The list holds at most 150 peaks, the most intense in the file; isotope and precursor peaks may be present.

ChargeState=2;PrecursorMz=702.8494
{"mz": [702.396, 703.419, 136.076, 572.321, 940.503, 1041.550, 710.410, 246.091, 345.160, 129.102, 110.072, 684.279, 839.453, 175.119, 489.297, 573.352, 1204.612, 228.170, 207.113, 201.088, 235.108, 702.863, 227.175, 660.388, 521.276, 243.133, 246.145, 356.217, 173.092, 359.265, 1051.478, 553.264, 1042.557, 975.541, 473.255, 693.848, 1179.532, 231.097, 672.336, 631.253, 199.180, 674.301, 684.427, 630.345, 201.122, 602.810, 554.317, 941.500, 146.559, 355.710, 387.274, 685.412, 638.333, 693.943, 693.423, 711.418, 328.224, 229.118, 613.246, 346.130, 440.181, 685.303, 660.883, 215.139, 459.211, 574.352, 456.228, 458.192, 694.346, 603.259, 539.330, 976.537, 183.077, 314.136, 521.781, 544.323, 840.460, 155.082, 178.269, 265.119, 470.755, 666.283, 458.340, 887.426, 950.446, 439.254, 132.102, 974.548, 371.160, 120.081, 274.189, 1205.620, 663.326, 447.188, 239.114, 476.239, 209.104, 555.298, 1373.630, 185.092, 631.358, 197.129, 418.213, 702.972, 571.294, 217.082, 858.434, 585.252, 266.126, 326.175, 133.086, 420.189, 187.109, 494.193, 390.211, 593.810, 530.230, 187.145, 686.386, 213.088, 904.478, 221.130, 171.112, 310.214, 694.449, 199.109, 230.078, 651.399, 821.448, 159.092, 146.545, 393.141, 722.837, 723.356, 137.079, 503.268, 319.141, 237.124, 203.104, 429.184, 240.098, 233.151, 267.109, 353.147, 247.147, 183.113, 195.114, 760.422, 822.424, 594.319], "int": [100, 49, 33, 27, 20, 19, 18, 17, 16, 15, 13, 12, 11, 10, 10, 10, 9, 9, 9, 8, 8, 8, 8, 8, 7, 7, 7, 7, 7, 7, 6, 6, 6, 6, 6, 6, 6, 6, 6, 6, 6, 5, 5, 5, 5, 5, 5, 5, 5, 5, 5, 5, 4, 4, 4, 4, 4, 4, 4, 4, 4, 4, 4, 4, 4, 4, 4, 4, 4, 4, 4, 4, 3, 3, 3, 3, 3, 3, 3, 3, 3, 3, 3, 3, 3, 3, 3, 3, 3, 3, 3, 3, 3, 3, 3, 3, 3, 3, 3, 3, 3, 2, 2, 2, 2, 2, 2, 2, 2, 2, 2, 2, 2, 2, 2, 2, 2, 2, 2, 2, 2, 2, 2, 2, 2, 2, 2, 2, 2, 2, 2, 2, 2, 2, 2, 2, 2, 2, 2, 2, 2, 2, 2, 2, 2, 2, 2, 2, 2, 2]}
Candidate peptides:
- EAYTTEHWLVR - confident, 99%
Modifications: none
Explained intensity: 28%
Cleavages seen: 10 of 10
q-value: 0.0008
Protein: Dolichyl-diphosphooligosaccharide--protein glycosyltransferase subunit STT3A (STT3A, P46977)
Location: 680-690
Order taken from the database: none
Fragment ions: 136.08 -> immonium Y, 940.50 -> y7, 1041.55 -> y8, 710.41 -> y5, 110.07 -> immonium H, 839.45 -> y6, 175.12 -> y1, 573.35 -> y4, 1204.61 -> y9, 201.09 -> b2, 521.28 -> y8++, 173.09 -> a2, 1042.56 -> y8 13C, 693.85 -> precursor-H2O++, 602.81 -> y9++, 941.50 -> y7 13C, 355.71 -> y5++, 387.27 -> y3, 638.33 -> y10++, 711.42 -> y5 13C, 574.35 -> y4 13C, 694.35 -> precursor-H2O++ 13C, 183.08 -> b2-H2O, 521.78 -> y8++ 13C, 840.46 -> y6 13C, 470.76 -> y7++, 274.19 -> y2, 1205.62 -> y9 13C, 447.19 -> b4-H2O, 593.81 -> y9-H2O++, 821.45 -> y6-H2O, 159.09 -> immonium W, 137.08 -> immonium Y 13C, 822.42 -> y6-NH3

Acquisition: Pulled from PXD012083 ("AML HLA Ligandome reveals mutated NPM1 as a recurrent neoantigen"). Derived from Homo sapiens. Recorded for this sample: clinical group: acute myeloid leukemia; extract: HLA-bound peptides (immunoprecipitation). Sample preparation did not include digestion with a protease. The experiment used HCD for fragmentation.